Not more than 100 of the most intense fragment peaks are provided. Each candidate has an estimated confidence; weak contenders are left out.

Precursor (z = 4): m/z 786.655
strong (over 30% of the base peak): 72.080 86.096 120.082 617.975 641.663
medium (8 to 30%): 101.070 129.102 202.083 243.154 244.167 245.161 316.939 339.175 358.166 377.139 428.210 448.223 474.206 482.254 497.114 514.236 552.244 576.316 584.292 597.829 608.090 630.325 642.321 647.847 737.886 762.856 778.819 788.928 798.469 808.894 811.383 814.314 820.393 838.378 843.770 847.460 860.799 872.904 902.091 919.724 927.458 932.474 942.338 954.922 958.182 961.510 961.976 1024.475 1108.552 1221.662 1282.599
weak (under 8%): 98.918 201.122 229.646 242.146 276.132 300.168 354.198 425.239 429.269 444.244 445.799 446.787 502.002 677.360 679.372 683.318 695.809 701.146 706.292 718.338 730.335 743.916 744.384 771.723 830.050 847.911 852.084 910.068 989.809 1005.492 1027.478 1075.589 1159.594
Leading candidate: LQLDKDLPDEDIEDIVAFLNGLTGQFPK (probable)
PTMs: none | Calculated mass: 3142.6074 Da | Bonds covered: 11 of 27 | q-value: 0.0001
Marked peaks: Imm-V = 72.08; Imm-L/I = 86.10; Imm-Q = 101.07; Imm-F = 120.08; y1-H2O = 129.10; b2 = 242.15; y2 = 244.17; y5 = 576.32; b10++ = 584.29; y6 = 677.36; y14-H2O++ = 743.92; b14-H2O++ = 811.38; b14++ = 820.39; y8 = 847.46; y9 = 961.51; b17++ = 961.98; y21++ = 1159.59; y11 = 1221.66; b11 = 1282.60

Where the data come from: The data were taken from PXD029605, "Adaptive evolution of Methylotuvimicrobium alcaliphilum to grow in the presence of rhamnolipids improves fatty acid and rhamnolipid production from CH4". The analysed material came from Methylotuvimicrobium alcaliphilum 20Z. The sample: material: cells; medium: Pi medium with methane. The peptides result from digestion with trypsin. Analysis was carried out on 6550 iFunnel Q-TOF LC/MS.